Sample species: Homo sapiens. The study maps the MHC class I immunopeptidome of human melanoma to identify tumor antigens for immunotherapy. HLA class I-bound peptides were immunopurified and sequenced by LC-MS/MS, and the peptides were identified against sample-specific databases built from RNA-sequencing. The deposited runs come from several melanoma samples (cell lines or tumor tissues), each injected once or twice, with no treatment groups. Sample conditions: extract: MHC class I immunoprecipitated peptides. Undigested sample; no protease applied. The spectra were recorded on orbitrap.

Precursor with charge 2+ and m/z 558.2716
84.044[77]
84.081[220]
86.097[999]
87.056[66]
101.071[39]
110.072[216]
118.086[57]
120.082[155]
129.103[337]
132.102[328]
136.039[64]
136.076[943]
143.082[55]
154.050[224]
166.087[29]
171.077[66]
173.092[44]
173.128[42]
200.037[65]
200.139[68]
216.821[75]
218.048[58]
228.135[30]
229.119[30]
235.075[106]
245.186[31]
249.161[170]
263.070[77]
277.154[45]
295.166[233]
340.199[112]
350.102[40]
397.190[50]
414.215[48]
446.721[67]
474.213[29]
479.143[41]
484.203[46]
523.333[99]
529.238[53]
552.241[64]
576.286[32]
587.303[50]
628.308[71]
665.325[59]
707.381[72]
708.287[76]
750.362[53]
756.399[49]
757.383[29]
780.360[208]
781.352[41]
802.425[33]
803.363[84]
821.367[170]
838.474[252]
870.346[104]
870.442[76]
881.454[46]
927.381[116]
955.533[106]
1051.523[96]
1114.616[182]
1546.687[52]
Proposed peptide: SM[Oxidation]DEKTLYL [99%]
Formula: C48H78N10O18S | Theoretical neutral mass: 1114.5216 Da | Matched intensity: 47% | Source protein: Integrin alpha-9 (ITGA9, Q13797) | Taxon: Homo sapiens | Precursor neutral mass: 1114.529 Da | Residues the ladder does not order: S1-M2, K5-T6
Fragment matches:
84.044[77] = Imm-E-H2O
84.081[220] = Imm-K-NH3
86.097[999] = Imm-L/I
87.056[66] = ?
101.071[39] = ?
110.072[216] = ?
118.086[57] = ?
120.082[155] = ?
129.103[337] = ?
132.102[328] = y1+
136.039[64] = ?
136.076[943] = Imm-Y
143.082[55] = ?
154.050[224] = ?
166.087[29] = ?
171.077[66] = b2-CH4SO+
173.092[44] = ?
173.128[42] = ?
200.037[65] = ?
200.139[68] = ?
216.821[75] = ?
218.048[58] = ?
228.135[30] = ?
229.119[30] = ?
235.075[106] = b2+
245.186[31] = ?
249.161[170] = ?
263.070[77] = int(M[Oxidation]D)
277.154[45] = y2-H2O+
295.166[233] = y2+
340.199[112] = ?
350.102[40] = b3+
397.190[50] = ?
414.215[48] = ?
446.721[67] = ?
474.213[29] = ?
479.143[41] = b4+
484.203[46] = b8-NH3++
523.333[99] = ?
529.238[53] = ?
552.241[64] = ?
576.286[32] = ?
587.303[50] = ?
628.308[71] = ?
665.325[59] = ?
707.381[72] = ?
708.287[76] = b6+
750.362[53] = ?
756.399[49] = ?
757.383[29] = ?
780.360[208] = ?
781.352[41] = ?
802.425[33] = ?
803.363[84] = b7-H2O+
821.367[170] = b7+
838.474[252] = ?
870.346[104] = ?
870.442[76] = ?
881.454[46] = y7+
927.381[116] = ?
955.533[106] = ?
1051.523[96] = ?
1114.616[182] = ?
1546.687[52] = ?